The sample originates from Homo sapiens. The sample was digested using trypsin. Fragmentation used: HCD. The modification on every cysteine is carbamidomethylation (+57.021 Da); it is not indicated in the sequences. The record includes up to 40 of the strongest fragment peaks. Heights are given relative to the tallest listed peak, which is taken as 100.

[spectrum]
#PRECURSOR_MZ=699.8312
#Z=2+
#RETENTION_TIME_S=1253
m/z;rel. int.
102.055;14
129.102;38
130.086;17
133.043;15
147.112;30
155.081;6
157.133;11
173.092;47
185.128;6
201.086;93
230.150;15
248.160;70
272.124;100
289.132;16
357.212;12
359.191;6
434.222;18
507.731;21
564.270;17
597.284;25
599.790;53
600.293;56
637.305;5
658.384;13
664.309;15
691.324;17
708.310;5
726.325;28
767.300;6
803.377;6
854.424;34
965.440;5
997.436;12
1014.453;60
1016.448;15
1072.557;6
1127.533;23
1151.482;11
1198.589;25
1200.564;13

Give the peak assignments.
m/z 102.055: imm(E)
m/z 129.102: y1-H2O
m/z 130.086: y1-NH3
m/z 133.043: imm(C(cam))
m/z 147.112: y1
m/z 157.133: internal AL-CO
m/z 173.092: a2
m/z 185.128: internal AL
m/z 201.086: b2
m/z 230.150: y2-H2O
m/z 248.160: y2
m/z 272.124: b3
m/z 289.132: internal CK
m/z 359.191: y3-H2O
m/z 434.222: y4
m/z 507.731: y8 2+
m/z 564.270: y9 2+
m/z 597.284: y5
m/z 599.790: y10 2+
m/z 600.293: y10 2+ 13C
m/z 664.309: y11 2+
m/z 691.324: precursor-NH3 2+
m/z 708.310: y6-H2O
m/z 726.325: y6
m/z 854.424: y7
m/z 965.440: b8
m/z 997.436: y8-NH3
m/z 1014.453: y8
m/z 1127.533: y9
m/z 1151.482: b10
m/z 1198.589: y10

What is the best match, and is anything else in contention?
AEALCKEYGETK [0.99]

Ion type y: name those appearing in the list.
y1, y2, y4, y5, y6, y7, y8, y9, y10 and y11.

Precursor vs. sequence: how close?
The error is -1.3 ppm, given a calculated m/z of 699.8321.